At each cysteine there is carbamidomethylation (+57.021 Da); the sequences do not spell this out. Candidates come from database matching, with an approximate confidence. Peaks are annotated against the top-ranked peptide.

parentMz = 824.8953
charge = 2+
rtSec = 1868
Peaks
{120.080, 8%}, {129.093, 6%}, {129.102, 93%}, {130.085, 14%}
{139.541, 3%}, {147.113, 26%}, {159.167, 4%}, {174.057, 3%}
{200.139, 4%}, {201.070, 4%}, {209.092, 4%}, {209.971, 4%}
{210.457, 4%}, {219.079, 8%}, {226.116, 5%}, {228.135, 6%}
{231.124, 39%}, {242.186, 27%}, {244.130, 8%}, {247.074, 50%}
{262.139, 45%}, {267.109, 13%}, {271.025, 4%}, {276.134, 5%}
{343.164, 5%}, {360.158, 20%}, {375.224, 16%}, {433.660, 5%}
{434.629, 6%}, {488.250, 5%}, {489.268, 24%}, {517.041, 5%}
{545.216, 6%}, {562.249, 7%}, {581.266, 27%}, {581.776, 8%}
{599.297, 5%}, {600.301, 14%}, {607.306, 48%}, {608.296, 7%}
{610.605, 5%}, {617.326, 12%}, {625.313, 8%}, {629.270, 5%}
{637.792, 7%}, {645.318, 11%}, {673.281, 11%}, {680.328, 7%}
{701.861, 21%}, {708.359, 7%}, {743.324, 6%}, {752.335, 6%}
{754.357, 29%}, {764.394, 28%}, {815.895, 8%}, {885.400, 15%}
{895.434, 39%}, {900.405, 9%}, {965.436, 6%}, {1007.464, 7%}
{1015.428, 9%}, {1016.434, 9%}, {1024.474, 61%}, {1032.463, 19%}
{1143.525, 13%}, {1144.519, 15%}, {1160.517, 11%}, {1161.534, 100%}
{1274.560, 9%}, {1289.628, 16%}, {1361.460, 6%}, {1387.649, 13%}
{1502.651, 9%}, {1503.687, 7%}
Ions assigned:
147.113  y1+
262.139  y2+
375.224  y3+
489.268  y4+
617.326  y5+
764.394  y6+
895.434  y7+
1024.474  y8+
1161.534  y9+
581.266  y9++
1289.628  y10+
645.318  y10++
701.861  y11++
247.074  b2+
360.158  b3+
488.250  b4+
625.313  b5+
754.357  b6+
885.400  b7+
1032.463  b8+
1160.517  b9+
1274.560  b10+
637.792  b10++
1387.649  b11+
129.102  y1-H2O+
130.085  y1-NH3+
244.130  y2-H2O+
600.301  y5-NH3+
1143.525  y9-H2O+
607.306  b5-H2O+
1015.428  b8-NH3+
629.270  b10-NH3++
743.324  b12-NH3++
219.079  a2+
815.895  prec-H2O++
200.139  int NL-CO
228.135  int NL
242.186  int LK
267.109  int HE
276.134  int FQ
545.216  int HEMF
120.080  immonium F
1016.434  b8-NH3+ isotope
1144.519  y9-H2O+ isotope
ID: MDLKHEMFQNLDK
Est. probability: 99%
Molecular formula: C71H113N19O22S2 | Precursor error: +0.7 ppm | Intensity explained: 82% | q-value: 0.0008 | Order not shown by the fragments: M1-D2

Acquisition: Organisms in this study: Anaerostipes caccae and Pseudoramibacter alactolyticus. The digestion used trypsin. MS2 spectra: HCD, acquired on Q Exactive.